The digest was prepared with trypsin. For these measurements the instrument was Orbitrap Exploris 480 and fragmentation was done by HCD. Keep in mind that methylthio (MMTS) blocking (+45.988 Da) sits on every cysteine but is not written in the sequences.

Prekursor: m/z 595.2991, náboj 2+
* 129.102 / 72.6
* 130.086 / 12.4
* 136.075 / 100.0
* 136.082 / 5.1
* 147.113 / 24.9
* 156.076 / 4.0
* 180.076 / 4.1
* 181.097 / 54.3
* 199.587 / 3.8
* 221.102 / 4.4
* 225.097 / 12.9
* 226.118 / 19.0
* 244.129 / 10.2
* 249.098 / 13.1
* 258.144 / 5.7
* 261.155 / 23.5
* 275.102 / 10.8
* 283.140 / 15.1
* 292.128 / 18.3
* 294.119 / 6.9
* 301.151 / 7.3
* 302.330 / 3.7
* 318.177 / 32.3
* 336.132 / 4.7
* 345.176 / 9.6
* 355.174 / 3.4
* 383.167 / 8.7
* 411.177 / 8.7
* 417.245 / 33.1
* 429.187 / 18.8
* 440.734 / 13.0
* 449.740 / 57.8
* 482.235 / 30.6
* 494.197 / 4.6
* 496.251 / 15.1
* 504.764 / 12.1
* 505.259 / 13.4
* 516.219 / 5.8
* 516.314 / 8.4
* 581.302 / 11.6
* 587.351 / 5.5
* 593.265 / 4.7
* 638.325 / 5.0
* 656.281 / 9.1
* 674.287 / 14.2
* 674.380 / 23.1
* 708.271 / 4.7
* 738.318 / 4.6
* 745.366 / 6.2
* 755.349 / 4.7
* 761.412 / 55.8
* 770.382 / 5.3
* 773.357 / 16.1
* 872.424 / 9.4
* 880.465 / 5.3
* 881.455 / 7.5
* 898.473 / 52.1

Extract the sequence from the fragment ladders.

Precursor neutral mass is 1188.584 Da (m/z 595.2991, charge state 2+).

y ions, from the C-terminus, starting at water plus a proton (19.018):
y1 147.113: +128.095 = K
y2 261.155: +114.042 = N
y3 318.177: +57.022 = G
y4 417.245: +99.068 = V
y5 516.314: +99.069 = V
y6 587.351: +71.037 = A
y7 674.380: +87.029 = S
y8 761.412: +87.032 = S
y9 898.473: +137.061 = H
Going from the last y ion to the whole peptide (MH+): 291.12 = a gap (could be Q + Y, in either order)

b-ion series, N-terminus onward, starting at 1.007 (a proton):
b2 292.128: +291.121 = a gap (could be Q + Y, in either order)
b3 429.187: +137.059 = H
b4 516.219: +87.032 = S
b6 674.287: +158.068 = a gap (could be A + S, or G + T, in either order)
b7 773.357: +99.070 = V
b8 872.424: +99.067 = V
From the last b ion to the whole peptide (MH+, less water): 299.16 = a gap (could be L/I + W, in either order)

These steps get as far as [gap 291.121]HSSAVVGNK, leaving the gaps open.

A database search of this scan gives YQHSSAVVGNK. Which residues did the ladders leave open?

- YQ: calculated 291.122, observed 291.121
Whole peptide: calculated 1188.589 Da, measured 1188.584.

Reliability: high
Peak labels: {"imm(Y)": 136.075, "y1-H2O": 129.102, "y9^2": 449.740, "y8": 761.412, "y9": 898.473, "y4": 417.245, "y3": 318.177, "y1": 147.113, "y2": 261.155, "y7": 674.380, "b3": 429.187, "b2": 292.128, "b7": 773.357, "b6": 674.287, "y10-NH3^2": 505.259, "y9-H2O^2": 440.734, "internal HS": 225.097, "y1-NH3": 130.086, "y10-H2O^2": 504.764, "b2-NH3": 275.102, "y2-NH3": 244.129, "internal SSAV": 345.176, "b8": 872.424, "b6-H2O": 656.281, "internal HSSA": 383.167, "b3-H2O": 411.177, "y5": 516.314, "y3-NH3": 301.151, "a7": 745.366, "b4": 516.219, "internal SAV": 258.144, "y6": 587.351, "y9-H2O": 880.465, "b7-H2O": 755.349}